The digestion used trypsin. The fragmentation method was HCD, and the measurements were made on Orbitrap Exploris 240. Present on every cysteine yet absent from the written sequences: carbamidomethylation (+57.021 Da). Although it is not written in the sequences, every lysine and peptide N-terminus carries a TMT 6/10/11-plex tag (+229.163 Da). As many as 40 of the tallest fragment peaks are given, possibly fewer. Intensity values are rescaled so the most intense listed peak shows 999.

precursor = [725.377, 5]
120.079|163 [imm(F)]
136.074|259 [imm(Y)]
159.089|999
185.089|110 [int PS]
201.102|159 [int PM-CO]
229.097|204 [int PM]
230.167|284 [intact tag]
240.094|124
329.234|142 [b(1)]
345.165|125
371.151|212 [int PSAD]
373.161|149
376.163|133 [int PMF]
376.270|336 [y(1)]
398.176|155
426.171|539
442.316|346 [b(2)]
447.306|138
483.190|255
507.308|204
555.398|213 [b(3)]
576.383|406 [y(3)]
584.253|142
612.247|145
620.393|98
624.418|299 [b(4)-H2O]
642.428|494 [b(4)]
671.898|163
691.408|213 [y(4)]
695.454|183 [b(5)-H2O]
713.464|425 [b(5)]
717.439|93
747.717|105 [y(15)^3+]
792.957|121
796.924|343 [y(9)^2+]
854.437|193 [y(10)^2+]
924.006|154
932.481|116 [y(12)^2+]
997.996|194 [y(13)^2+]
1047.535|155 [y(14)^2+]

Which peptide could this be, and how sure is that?
VIISAPSADAPMFVMGVN(deam)HEKYDN(deam)SLK (98%)

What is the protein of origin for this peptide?
Glyceraldehyde-3-phosphate dehydrogenase (Gapdh, P16858), residues 117 to 143; the same sequence is also encoded elsewhere (other genes: 3).